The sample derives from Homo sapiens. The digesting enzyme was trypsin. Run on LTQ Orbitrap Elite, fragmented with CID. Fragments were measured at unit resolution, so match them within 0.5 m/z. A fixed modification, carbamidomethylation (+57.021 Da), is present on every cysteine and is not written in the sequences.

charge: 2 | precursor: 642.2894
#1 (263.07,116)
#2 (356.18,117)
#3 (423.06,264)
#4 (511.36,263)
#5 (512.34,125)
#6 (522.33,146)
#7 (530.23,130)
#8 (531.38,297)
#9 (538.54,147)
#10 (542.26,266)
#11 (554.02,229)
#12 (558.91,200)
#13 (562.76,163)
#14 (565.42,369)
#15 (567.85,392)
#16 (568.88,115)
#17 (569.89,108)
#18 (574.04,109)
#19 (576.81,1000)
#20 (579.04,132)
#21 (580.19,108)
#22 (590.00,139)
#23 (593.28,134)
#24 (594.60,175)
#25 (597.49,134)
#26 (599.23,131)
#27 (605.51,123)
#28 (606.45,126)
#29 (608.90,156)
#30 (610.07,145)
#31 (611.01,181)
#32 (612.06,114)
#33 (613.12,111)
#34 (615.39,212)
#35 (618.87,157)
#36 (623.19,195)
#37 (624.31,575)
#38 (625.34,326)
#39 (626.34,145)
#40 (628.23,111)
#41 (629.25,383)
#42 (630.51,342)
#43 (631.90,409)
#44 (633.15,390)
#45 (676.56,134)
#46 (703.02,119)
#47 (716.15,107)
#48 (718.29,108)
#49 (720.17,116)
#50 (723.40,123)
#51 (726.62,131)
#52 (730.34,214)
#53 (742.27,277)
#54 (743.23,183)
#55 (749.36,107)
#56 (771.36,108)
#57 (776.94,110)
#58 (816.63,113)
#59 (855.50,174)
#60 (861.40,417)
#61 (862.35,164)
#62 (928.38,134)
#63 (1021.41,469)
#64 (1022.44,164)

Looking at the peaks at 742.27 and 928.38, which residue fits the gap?
Observed 186.11, residue mass 186.08, matched to tryptophan (W).

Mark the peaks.
* 263.07 = y2
* 423.06 = y3
* 742.27 = y6
* 928.38 = y7
* 356.18 = b3
* 542.26 = b4
* 629.25 = b5
* 730.34 = b6
* 861.40 = b7
* 1021.41 = b8
* 576.81 = b9++
* 862.35 = b7 M+1
* 1022.44 = b8 M+1

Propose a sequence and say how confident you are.
#1 RAQWSTMCML 0.99